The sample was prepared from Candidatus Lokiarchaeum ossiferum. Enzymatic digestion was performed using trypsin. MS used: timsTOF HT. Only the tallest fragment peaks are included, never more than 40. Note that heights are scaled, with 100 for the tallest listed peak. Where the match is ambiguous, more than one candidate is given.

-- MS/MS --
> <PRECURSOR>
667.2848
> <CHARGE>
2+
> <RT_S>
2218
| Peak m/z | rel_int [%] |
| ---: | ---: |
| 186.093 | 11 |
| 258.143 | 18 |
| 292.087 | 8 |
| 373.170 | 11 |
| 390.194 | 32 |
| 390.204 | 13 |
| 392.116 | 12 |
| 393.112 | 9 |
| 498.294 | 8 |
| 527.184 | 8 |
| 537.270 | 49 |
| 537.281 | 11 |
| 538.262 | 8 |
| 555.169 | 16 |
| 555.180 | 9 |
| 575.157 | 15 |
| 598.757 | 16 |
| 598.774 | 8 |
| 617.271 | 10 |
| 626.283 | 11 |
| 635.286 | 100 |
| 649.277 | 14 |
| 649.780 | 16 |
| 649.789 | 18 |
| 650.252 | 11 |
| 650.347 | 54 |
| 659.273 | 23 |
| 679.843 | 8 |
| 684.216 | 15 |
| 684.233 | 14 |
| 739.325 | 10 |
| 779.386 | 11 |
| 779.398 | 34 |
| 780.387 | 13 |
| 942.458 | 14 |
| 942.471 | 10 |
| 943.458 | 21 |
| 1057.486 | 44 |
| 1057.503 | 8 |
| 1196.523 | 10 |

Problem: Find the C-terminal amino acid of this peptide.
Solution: Lysine, written K.

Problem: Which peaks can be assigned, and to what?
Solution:
m/z 390.194: y3 +NEK
m/z 537.270: y4 +F
m/z 650.347: y5 +L
m/z 779.398: y6 +E
m/z 390.204: y6++
m/z 942.458: y7 +Y
m/z 1057.486: y8 +D
m/z 392.116: b3 +M(ox)ED
m/z 555.180: b4 +Y
m/z 684.216: b5 +E
m/z 258.143: y2-H2O
m/z 373.170: y3-NH3
m/z 527.184: a4
m/z 635.286: parent-CH4SO++

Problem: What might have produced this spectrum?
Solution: {"M(ox)EDYELFNEK": "99%"}

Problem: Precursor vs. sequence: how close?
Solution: The error is +0.5 ppm, given a calculated m/z of 667.2845.

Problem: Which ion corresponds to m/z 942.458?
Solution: The peak at m/z 942.458 comes from y7, that is, the last 7 residues (YELFNEK), charge 1+.

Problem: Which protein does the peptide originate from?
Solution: ATP citrate synthase (NEF87_000072, A0ABY6HJT3), residues 1 to 10.